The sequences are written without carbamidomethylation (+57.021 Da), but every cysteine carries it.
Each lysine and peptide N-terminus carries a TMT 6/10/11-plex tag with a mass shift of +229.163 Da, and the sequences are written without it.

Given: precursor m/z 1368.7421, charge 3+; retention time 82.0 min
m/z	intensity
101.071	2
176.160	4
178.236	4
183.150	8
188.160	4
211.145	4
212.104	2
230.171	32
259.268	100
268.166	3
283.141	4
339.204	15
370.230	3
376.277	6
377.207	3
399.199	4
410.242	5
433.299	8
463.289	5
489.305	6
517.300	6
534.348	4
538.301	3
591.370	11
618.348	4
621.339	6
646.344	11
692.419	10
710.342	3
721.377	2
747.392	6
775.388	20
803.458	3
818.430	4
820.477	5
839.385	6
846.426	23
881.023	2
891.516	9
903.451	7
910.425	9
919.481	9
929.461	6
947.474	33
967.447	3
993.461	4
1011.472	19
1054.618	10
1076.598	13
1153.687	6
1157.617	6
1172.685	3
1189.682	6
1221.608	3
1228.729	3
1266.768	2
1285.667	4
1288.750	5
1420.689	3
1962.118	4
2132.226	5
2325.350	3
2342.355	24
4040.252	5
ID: M[Oxidation]GFEEATPIQAQTIPLGLSNKDVIGQAQTGTGK
Certainty: 0.99
Alternatives: none
Modified residues: oxidation on M1
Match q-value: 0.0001
Protein: DEAD-box ATP-dependent RNA helicase CshA (cshA, P96614)
Position in protein: 21-53
Organism: Bacillus subtilis
Observed mass: 4103.204 Da
Explained peaks: y1 +K (376.277) | y2 +G (433.299) | y3 +T (534.348) | y4 +G (591.370) | y5 +T (692.419) | y6 +Q (820.477) | y7 +A (891.516) | y9 +GQ (1076.598) | y10 +I (1189.682) | y11 +V (1288.750) | y13^2+ +KD (881.023) | y15 +SN (1962.118) | y17 +GL (2132.226) | y19 +PL (2342.355) | b1 +M[Oxidation] (377.207) | b4 +GFE (710.342) | b5 +E (839.385) | b6 +A (910.425) | b7 +T (1011.472) | b9 +PI (1221.608) | y6-NH3 (803.458) | y19-NH3 (2325.350) | b2-CH4SO (370.230) | b3-CH4SO (517.300) | b4-CH4SO (646.344) | b5-CH4SO (775.388) | b6-CH4SO (846.426) | b7-CH4SO (947.474) | b7-H2O (993.461) | b9-CH4SO (1157.617) | b10-CH4SO (1285.667) | internal-PLG (268.166) | internal-PIQ (339.204) | internal-PIQA (410.242) | internal-PIQAQ (538.301) | Q immonium (101.071) | intact tag (230.171)

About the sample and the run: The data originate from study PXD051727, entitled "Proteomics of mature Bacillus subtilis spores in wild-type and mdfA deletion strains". Material from Bacillus subtilis PY79 was analysed. The sample: strain: PY79; material: mature spores; extract: high pH reversed-phase peptide fraction; fraction: 5. The peptides come from proteins digested with trypsin. Which instrument? Orbitrap Fusion.